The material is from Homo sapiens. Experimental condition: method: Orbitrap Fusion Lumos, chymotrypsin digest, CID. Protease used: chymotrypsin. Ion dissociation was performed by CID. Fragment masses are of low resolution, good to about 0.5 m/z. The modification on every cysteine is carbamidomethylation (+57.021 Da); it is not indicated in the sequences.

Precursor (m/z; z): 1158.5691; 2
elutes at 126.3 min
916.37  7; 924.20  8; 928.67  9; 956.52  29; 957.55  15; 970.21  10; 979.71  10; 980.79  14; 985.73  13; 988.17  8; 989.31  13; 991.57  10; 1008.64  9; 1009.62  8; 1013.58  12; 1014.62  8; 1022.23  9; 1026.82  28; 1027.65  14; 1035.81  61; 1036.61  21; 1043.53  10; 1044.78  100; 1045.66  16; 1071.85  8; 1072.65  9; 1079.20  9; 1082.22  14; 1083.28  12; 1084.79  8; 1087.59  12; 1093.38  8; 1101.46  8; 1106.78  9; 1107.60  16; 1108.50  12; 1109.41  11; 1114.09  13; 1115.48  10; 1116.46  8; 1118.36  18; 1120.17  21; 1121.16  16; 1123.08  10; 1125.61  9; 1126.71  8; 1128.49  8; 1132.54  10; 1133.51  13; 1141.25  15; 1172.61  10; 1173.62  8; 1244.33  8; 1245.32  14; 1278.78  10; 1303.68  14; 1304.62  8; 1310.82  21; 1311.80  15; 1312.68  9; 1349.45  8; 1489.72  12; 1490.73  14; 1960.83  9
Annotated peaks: b18++ at 1044.78, b18-H2O++ at 1035.81, b9 at 956.52, b9 isotope at 957.55, b13 isotope at 1490.73, b12 at 1303.68, b13 at 1489.72, y8 at 1013.58, b10 at 1043.53, b11 at 1172.61, a9 at 928.67, b12 isotope at 1304.62, b11 isotope at 1173.62, b16++ at 924.20, y8 isotope at 1014.62
Assignment: RQIAEGTSISEMWQNDLQPL, probability 0.90
Mods: none
Monoisotopic mass: 2315.1216 Da
Mass error: +0.9 ppm
Cleavages seen: 7 of 19
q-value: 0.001
Observed mass: 2315.124 Da